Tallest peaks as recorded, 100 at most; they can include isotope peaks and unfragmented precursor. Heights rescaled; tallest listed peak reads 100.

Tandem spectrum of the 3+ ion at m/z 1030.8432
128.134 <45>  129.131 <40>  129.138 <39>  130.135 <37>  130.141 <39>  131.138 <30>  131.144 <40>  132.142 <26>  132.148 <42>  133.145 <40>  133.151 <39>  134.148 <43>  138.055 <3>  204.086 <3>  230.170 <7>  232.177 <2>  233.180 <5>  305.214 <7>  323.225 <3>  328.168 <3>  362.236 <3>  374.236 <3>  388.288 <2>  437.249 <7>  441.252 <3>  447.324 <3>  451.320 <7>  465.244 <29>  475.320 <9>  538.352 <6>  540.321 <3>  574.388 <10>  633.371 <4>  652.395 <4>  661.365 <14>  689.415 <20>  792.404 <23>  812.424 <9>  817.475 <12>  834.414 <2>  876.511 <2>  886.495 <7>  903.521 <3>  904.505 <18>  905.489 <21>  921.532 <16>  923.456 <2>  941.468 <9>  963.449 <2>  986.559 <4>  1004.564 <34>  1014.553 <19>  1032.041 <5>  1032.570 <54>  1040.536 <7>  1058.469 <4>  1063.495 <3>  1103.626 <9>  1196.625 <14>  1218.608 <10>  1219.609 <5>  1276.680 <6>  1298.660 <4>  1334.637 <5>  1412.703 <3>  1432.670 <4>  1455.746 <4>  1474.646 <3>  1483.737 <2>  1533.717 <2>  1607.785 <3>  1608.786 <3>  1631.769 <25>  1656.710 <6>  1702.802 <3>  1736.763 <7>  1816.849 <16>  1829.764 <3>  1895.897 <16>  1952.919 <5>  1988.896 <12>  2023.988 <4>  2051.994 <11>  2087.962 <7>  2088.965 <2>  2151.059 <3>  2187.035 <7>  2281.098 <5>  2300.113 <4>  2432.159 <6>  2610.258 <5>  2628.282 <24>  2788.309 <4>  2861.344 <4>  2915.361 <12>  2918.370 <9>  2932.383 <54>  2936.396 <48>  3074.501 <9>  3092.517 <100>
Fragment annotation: y1 +K[TMTpro] 451.320 | y2 +S 538.352 | y3 +N 652.395 | y4 +C[Carbamidomethyl] 812.424 | y5 +E 941.468 | y6 +V 1040.536 | y8 +GV 1196.625 | y12 1608.786 | b1 +[TMTpro]-C[Carbamidomethyl] 465.244 | b3 +PV 661.365 | b4 +M 792.404 | b5 +L 905.489 | b6 +V 1004.564 | b7 +V 1103.626 | y5-H2O 923.456 | y19-H2O 2281.098 | a1 437.249 | a3 633.371 | int(PVM) 328.168 | int(PVML) 441.252 | int(PVMLV) 540.321 | whole tag 305.214 | tag reporter 128.134 | tag reporter 129.131 | tag reporter 129.138 | tag reporter 130.135 | tag reporter 130.141 | tag reporter 131.138 | tag reporter 131.144 | tag reporter 132.142 | tag reporter 132.148 | tag reporter 133.145 | tag reporter 133.151 | tag reporter 134.148
Assignment: [TMTpro]-C[Carbamidomethyl]PVMLVVGDNAPAEDGVVEC[Carbamidomethyl]NSK[TMTpro] plus a sodium ion in place of a proton (+21.982 Da), site not determined
Est. probability: 90%
Could also be: -
Protein match: Protein NDRG4 (Ndrg4, Q9Z2L9)
Position in protein: 227-249

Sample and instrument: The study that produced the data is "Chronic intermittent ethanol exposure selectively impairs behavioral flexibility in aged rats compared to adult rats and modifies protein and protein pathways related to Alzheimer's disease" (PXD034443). The sample was prepared from Rattus norvegicus. Proteins were cut into peptides with trypsin. The mass spectrometer used for acquisition was Q Exactive HF.